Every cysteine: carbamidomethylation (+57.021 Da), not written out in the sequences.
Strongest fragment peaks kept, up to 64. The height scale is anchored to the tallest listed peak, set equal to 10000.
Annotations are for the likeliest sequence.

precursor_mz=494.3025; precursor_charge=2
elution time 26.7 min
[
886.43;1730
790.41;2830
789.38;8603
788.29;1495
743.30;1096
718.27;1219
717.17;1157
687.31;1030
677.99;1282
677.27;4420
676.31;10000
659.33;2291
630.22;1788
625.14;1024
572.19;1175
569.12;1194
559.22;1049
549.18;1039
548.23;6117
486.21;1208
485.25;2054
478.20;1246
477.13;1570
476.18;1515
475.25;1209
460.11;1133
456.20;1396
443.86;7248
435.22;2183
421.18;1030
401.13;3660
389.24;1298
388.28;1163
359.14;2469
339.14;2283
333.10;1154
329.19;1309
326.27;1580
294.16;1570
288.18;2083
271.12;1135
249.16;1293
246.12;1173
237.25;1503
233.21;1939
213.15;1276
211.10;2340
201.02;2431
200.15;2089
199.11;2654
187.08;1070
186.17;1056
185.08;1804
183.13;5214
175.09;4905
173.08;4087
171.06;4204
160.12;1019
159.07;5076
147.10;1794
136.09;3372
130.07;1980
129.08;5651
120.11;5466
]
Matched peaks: 175.09 is y1 +R | 288.18 is y2 +I | 401.13 is y3 +L | 548.23 is y4 +F | 676.31 is y5 +Q | 789.38 is y6 +L | 886.43 is y7 +P | 443.86 is y7(2+) | 199.11 is b2 +TP | 271.12 is y2-NH3 | 659.33 is y5-NH3 | 294.16 is b3-H2O | 569.12 is b5-H2O | 171.06 is a2 | 485.25 is precursor-H2O(2+) | 120.11 is immonium F | 549.18 is y4 13C | 677.27 is y5 13C | 790.41 is y6 13C
Candidate peptides:
- TPLQFLIR (prob. 99%)
Monoisotopic mass: 986.5913 Da
Precursor error: -0.9 ppm
Cleavages seen: 7 of 7
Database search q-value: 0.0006
Organism: Drosophila melanogaster
Residues whose order the peaks leave open: none

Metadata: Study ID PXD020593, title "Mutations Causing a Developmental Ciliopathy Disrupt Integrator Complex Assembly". Species listed for the study: Drosophila melanogaster and Homo sapiens. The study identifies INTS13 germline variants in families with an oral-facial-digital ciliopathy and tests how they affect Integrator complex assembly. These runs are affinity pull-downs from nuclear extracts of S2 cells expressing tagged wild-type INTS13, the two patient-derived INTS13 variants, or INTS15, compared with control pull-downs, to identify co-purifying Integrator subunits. Cleavage enzyme: trypsin. Instrument of acquisition: Orbitrap Fusion. The fragment scans are low resolution (about ±0.5 m/z).